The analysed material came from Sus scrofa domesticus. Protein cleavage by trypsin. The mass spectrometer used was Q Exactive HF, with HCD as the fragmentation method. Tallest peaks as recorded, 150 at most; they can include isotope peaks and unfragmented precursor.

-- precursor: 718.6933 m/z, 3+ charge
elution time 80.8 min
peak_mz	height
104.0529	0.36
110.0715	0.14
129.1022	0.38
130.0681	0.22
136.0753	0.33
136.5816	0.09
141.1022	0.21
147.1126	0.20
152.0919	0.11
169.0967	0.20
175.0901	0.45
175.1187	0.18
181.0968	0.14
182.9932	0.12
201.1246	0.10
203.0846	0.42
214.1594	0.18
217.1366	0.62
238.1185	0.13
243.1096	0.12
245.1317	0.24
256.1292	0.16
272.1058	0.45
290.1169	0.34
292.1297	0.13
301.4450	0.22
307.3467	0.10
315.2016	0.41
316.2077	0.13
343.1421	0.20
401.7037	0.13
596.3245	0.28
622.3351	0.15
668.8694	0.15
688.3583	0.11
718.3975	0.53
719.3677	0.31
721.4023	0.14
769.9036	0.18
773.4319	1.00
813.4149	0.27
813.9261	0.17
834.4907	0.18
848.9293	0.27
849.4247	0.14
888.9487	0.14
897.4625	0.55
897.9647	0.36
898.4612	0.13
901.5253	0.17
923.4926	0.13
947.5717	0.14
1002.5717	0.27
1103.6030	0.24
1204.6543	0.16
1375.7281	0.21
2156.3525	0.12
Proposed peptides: {"MASAPASYGNTTTKPMGLLSR": 0.99}
Theoretical neutral mass: 2153.0609 Da | Intensity explained: 56% | Bond coverage: 13 of 20 | Measured neutral mass: 2153.058 Da
Peak identities:
m/z 175.1187: y(1)+ +R
m/z 773.4319: y(7)+
m/z 901.5253: y(8)+ +K
m/z 1002.5717: y(9)+ +T
m/z 1103.6030: y(10)+ +T
m/z 1204.6543: y(11)+ +T
m/z 1375.7281: y(13)+ +GN
m/z 688.3583: y(13)++
m/z 769.9036: y(14)++ +Y
m/z 813.4149: y(15)++ +S
m/z 848.9293: y(16)++ +A
m/z 897.4625: y(17)++ +P
m/z 203.0846: b(2)+ +MA
m/z 290.1169: b(3)+ +S
m/z 888.9487: y(17)-NH3++
m/z 272.1058: b(3)-H2O+
m/z 343.1421: b(4)-H2O+
m/z 175.0901: a(2)+
m/z 141.1022: internal AP-CO
m/z 169.0967: internal AP
m/z 201.1246: internal LS
m/z 238.1185: internal SAP-H2O
m/z 256.1292: internal SAP
m/z 104.0529: imm(M)
m/z 136.0753: imm(Y)
m/z 849.4247: y(16)++ iso1
m/z 897.9647: y(17)++ iso1
m/z 898.4612: y(17)++ iso2